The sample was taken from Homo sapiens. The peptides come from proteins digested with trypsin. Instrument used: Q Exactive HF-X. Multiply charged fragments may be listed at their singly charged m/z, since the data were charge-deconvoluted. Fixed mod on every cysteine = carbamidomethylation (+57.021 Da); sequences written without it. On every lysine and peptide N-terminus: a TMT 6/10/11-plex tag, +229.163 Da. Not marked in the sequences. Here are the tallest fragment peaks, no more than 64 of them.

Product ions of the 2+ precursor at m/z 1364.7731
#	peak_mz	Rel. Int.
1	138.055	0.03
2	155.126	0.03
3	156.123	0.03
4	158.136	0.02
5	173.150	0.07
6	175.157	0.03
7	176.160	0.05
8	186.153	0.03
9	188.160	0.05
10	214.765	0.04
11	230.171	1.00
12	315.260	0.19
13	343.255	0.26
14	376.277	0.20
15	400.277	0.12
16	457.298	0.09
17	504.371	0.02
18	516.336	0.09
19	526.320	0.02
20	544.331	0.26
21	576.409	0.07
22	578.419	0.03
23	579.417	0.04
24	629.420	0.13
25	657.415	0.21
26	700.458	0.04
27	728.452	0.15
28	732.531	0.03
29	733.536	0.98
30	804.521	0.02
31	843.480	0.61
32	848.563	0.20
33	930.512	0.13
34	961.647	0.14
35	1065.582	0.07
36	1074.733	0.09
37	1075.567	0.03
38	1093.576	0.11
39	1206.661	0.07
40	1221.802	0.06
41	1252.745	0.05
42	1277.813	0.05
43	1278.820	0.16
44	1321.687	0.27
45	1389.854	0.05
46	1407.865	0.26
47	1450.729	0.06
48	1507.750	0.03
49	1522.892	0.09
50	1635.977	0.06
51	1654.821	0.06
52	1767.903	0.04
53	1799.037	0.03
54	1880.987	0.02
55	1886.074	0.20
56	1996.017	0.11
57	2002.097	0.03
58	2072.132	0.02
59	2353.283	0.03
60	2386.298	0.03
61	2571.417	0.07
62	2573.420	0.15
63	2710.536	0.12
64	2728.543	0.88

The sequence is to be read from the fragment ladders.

The neutral mass of the precursor (m/z 1364.7731, 2+) is 2727.532 Da.

y series from the C-terminal end, starting value H2O + H+ (19.018):
y1 376.277: +357.259 = K(+229.16)
y2 733.536: +357.259 = K(+229.16)
y3 848.563: +115.027 = D
y4 961.647: +113.084 = L/I
y5 1074.733: +113.086 = L/I
y6 1221.802: +147.069 = F
y7 1278.820: +57.018 = G
y8 1407.865: +129.045 = E
y9 1522.892: +115.027 = D
y10 1635.977: +113.085 = L/I
y11 1799.037: +163.060 = Y
y12 1886.074: +87.037 = S
y14 2072.132: +186.058 = perhaps A + D, or E + G (order unknown)
y? 2386.298: +314.166 = a gap of unknown composition
The gap from the last y ion to the whole peptide (MH+) is 342.24, which corresponds to L/I with the terminal +229.16

The b ladder begins at 1.007 (a proton) and is read from the N-terminus:
b1 343.255: +342.248 = L/I with the terminal +229.16
b2 400.277: +57.022 = G
b3 457.298: +57.021 = G
b4 544.331: +87.033 = S
b5 657.415: +113.084 = L/I
b6 728.452: +71.037 = A
b7 843.480: +115.028 = D
b8 930.512: +87.032 = S
b9 1093.576: +163.064 = Y
b10 1206.661: +113.085 = L/I
b11 1321.687: +115.026 = D
b12 1450.729: +129.042 = E
b13 1507.750: +57.021 = G
b14 1654.821: +147.071 = F
b15 1767.903: +113.082 = L/I
b16 1880.987: +113.084 = L/I
b17 1996.017: +115.030 = D
b18 2353.283: +357.266 = K(+229.16)
Gap from the last b ion to MH+ - H2O: 357.25 = K(+229.16)

The peptide comes out as LGGSLADSYLDEGFLLDKK, calculated mass 2727.530 Da. The masses do not tell L from I, so that choice is not read from the ladders.

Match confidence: 99%
Peak identities:
cleaved tag: 230.171
a1: 315.260
b1: 343.255
y1: 376.277
b2: 400.277
b3: 457.298
a4: 516.336
b4-H2O: 526.320
b4: 544.331
a5: 629.420
b5: 657.415
a6: 700.458
b6: 728.452
y2: 733.536
b7: 843.480
y3: 848.563
b8: 930.512
y4: 961.647
a9: 1065.582
y5: 1074.733
b9-H2O: 1075.567
b9: 1093.576
b10: 1206.661
y6: 1221.802
y7: 1278.820
b11: 1321.687
y8-H2O: 1389.854
y8: 1407.865
b12: 1450.729
b13: 1507.750
y9: 1522.892
y10: 1635.977
b14: 1654.821
b15: 1767.903
y11: 1799.037
b16: 1880.987
y12: 1886.074
b17: 1996.017
y14: 2072.132
b18: 2353.283
y18: 2386.298
prec: 2728.543